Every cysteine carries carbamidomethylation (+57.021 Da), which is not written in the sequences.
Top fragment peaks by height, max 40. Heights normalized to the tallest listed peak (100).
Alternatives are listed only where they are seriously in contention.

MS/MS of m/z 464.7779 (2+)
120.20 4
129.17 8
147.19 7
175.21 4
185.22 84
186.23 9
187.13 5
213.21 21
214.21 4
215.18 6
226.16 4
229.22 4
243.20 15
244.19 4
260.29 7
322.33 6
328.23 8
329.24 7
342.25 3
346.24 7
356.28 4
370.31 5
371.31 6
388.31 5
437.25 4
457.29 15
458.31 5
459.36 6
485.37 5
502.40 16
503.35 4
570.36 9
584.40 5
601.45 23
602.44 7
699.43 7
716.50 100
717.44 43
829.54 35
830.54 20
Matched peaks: 147.19 = y1 +K, 260.29 = y2 +L, 388.31 = y3 +Q, 502.40 = y4 +N, 601.45 = y5 +V, 716.50 = y6 +D, 829.54 = y7 +L, 213.21 = b2 +VL, 328.23 = b3 +D, 129.17 = y1-H2O, 243.20 = y2-NH3, 370.31 = y3-H2O, 371.31 = y3-NH3, 485.37 = y4-NH3, 584.40 = y5-NH3, 699.43 = y6-NH3, 185.22 = a2, 503.35 = y4 isotope, 602.44 = y5 isotope, 717.44 = y6 isotope, 830.54 = y7 isotope
First choice: VLDVNQLK
Probability correct: 99%
Intensity explained: 80% | Cleavages seen: 7 of 7 | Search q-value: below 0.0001 | Protein: Aspartate carbamoyltransferase regulatory chain (pyrI, A9A2Q6) | Organism: Nitrosopumilus maritimus | Observed mass: 927.541 Da

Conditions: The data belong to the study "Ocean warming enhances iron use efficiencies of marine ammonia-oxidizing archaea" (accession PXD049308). Species of origin: Nitrosopumilus maritimus SCM1. Conditions of this sample: strain: SCM1; material: whole cells; medium: trace metal clean medium with 1 mM ammonia. Digestion enzyme: trypsin. Instrument used: Orbitrap Fusion. Fragments were measured at unit resolution, so match them within 0.5 m/z.